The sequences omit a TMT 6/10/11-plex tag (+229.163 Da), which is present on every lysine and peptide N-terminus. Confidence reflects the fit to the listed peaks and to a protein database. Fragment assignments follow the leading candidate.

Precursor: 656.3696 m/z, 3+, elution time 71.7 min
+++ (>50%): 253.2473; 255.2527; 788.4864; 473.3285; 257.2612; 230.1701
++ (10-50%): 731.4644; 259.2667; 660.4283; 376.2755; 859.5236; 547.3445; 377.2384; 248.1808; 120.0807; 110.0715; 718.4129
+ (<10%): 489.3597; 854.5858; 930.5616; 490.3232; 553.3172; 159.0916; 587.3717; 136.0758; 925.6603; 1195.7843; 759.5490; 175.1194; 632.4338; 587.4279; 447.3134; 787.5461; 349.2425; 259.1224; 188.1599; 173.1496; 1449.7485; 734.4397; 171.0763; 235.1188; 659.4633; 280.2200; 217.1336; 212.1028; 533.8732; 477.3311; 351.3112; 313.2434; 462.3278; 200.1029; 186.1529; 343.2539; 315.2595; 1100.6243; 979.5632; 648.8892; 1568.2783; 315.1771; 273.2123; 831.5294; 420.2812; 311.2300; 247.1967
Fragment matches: y1+ +K = 376.2755, y2+ +P = 473.3285, y3+ +N = 587.3717, y4+ +M = 718.4129, b1+ +F = 377.2384, b2+ +I = 490.3232, b3+ +G = 547.3445, b4+ +I = 660.4283, b5+ +A = 731.4644, b6+ +G = 788.4864, b7+ +A = 859.5236, b8+ +A = 930.5616, b10-H2O+ = 1100.6243, a1+ = 349.2425, a2+ = 462.3278, a4+ = 632.4338, a7+ = 831.5294, AGA internal = 200.1029, NP internal = 212.1028, immonium F = 120.0807, tag ion = 230.1701
Likeliest peptide: FIGIAGAASTMMNPK
Estimated confidence: confident, 99%
Modifications: only the fixed ones
Error: +4.3 ppm
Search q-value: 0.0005
Taxon: Pisum sativum
Neutral mass: 1966.087 Da
Order taken from the database: S9-M11

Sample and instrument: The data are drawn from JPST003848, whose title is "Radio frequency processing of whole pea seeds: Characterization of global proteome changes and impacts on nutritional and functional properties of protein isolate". The specimen is from Lathyrus oleraceus subsp. oleraceus. Experimental condition: material: seed protein isolate. Protein cleavage by trypsin. Run on Q Exactive.